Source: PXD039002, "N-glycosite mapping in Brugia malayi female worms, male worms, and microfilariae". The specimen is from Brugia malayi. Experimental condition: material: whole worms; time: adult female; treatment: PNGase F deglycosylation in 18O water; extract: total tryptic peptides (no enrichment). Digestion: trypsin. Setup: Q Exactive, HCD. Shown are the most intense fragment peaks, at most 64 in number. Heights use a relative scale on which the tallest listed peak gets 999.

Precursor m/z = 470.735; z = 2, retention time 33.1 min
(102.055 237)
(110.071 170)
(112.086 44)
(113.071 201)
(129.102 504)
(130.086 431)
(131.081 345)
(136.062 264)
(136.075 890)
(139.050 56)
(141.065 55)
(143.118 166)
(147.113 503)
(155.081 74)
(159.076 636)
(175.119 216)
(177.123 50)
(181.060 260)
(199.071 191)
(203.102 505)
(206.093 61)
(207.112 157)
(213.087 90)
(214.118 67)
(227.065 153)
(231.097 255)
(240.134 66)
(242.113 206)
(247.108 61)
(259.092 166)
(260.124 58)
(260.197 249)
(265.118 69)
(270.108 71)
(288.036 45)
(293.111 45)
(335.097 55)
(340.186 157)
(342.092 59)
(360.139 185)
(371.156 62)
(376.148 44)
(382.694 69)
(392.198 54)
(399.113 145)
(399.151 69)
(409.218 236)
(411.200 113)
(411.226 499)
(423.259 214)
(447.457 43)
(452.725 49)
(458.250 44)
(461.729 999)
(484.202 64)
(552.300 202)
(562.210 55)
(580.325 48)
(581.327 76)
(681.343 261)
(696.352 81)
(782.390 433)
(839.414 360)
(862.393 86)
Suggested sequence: TGTEEYLK [99%]
Modifications: none | Elemental formula: C41H65N9O16 | Measured neutral mass: 939.455 Da
Fragment assignments:
(102.055 237) E immonium
(110.071 170) none
(112.086 44) none
(113.071 201) none
(129.102 504) y1-H2O
(130.086 431) y1-NH3
(131.081 345) a2
(136.062 264) none
(136.075 890) Y immonium
(139.050 56) none
(141.065 55) b2-H2O
(143.118 166) none
(147.113 503) y1
(155.081 74) none
(159.076 636) b2
(175.119 216) none
(177.123 50) none
(181.060 260) none
(199.071 191) none
(203.102 505) int TE-CO
(206.093 61) none
(207.112 157) none
(213.087 90) int TE-H2O
(214.118 67) none
(227.065 153) none
(231.097 255) int TE
(240.134 66) none
(242.113 206) b3-H2O
(247.108 61) none
(259.092 166) int EE
(260.124 58) b3
(260.197 249) y2
(265.118 69) int EY-CO
(270.108 71) none
(288.036 45) none
(293.111 45) int EY
(335.097 55) none
(340.186 157) none
(342.092 59) none
(360.139 185) int TEE
(371.156 62) b4-H2O
(376.148 44) none
(382.694 69) y6-H2O++
(392.198 54) none
(399.113 145) none
(399.151 69) none
(409.218 236) none
(411.200 113) y7-H2O++
(411.226 499) none
(423.259 214) y3
(447.457 43) none
(452.725 49) none
(458.250 44) none
(461.729 999) precursor-H2O++
(484.202 64) none
(552.300 202) y4
(562.210 55) none
(580.325 48) none
(581.327 76) none
(681.343 261) y5
(696.352 81) none
(782.390 433) y6
(839.414 360) y7
(862.393 86) none